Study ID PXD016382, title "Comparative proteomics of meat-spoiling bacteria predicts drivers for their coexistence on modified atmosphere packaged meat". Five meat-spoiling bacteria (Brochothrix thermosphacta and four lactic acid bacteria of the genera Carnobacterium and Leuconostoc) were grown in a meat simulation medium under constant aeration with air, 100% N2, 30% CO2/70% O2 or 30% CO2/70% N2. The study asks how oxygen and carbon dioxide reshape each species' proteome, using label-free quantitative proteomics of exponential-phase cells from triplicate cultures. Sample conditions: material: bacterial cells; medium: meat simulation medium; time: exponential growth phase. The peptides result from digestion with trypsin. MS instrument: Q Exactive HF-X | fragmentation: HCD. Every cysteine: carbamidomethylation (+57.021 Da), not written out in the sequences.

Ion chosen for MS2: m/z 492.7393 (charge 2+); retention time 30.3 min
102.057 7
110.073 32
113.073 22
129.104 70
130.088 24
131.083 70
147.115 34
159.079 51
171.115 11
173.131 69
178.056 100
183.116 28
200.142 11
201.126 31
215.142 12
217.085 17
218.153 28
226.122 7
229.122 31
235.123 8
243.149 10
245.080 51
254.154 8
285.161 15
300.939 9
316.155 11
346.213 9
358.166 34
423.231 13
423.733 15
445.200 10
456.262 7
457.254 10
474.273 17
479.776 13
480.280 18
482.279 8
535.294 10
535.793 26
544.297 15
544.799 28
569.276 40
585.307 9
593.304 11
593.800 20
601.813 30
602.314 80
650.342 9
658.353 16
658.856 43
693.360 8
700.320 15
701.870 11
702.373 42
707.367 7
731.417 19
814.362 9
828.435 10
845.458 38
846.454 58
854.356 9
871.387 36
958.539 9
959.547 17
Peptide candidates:
1. IGNMGYSSR 90%
Elemental formula: C40H65N13O14S; Mass error: +14.8 ppm; Matched intensity: 9%; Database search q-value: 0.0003; Taxon: Carnobacterium maltaromaticum; Precursor neutral mass: 983.464 Da; Order not shown by the fragments: G5-R9
Identified fragments:
171.115,b2+
285.161,b3+
569.276,y5+
700.320,y6+
814.362,y7+
854.356,y8-NH3+
871.387,y8+